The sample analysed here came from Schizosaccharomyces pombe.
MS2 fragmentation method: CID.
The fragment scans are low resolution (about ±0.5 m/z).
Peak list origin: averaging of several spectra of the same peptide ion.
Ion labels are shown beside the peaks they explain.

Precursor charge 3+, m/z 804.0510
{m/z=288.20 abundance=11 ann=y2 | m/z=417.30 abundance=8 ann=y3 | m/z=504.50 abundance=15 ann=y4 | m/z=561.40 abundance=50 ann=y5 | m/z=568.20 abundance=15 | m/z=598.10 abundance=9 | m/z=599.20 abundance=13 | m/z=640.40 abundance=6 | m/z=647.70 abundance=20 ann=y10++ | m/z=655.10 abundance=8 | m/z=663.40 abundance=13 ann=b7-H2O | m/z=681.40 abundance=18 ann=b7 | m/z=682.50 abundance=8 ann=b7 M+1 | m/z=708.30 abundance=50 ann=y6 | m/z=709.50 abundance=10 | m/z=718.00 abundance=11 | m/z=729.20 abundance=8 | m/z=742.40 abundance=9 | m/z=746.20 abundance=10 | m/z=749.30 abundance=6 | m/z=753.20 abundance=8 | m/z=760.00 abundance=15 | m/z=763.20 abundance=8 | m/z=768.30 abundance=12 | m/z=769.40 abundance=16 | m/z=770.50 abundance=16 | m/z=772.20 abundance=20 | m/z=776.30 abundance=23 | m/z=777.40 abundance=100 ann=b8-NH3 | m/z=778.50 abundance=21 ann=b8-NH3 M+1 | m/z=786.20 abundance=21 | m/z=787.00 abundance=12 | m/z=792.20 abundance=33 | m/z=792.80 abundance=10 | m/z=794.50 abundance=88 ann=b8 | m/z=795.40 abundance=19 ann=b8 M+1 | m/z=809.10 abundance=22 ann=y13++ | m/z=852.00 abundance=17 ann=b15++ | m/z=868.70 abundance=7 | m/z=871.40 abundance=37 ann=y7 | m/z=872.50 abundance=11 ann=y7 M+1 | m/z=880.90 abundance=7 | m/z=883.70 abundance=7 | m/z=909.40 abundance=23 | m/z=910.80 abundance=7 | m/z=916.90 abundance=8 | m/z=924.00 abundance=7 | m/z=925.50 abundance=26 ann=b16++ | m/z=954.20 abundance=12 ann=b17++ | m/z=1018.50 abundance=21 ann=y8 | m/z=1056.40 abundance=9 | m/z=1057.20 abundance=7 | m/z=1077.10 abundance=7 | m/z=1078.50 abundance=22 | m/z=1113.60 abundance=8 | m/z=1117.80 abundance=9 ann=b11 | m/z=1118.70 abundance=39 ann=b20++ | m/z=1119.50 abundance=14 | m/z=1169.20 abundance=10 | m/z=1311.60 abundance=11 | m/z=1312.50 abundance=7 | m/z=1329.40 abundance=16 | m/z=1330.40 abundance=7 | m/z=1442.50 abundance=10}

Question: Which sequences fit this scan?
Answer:
* IPVNAADIPPEC[Carbamidomethyl]DFYFGSEIR	almost certain, 99%

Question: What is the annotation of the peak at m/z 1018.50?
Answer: m/z: 1018.50 | Ion: y8 | Description: the last 8 residues (FYFGSEIR), charge 1+

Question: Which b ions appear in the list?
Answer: b7, b8, b11, b15, b16, b17 and b20.

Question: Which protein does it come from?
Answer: Siroheme biosynthesis protein met8 (met8, O14172), residues 111 to 131.